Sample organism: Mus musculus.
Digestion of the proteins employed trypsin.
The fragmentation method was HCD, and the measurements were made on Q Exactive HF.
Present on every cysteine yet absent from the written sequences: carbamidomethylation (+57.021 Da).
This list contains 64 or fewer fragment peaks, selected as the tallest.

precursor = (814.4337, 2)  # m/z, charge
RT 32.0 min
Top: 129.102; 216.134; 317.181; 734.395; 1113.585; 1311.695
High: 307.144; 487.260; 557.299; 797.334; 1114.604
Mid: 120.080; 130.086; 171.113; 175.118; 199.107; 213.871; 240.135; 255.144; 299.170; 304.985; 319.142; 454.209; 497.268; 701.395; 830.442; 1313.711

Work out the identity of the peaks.
- y1, 175.118
- b2-NH3, 199.107
- b2, 216.134
- b3-H2O, 299.170
- b3, 317.181
- y4, 487.260
- b5-H2O, 497.268
- y10²⁺, 557.299
- y6, 701.395
- y7, 830.442
- y10, 1113.585
- y12, 1311.695

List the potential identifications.
SKTPTPSVETLPQSR
Confidence in the match: 0.99

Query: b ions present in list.
b2 and b3.

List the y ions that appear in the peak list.
y1, y4, y6, y7, y10 and y12.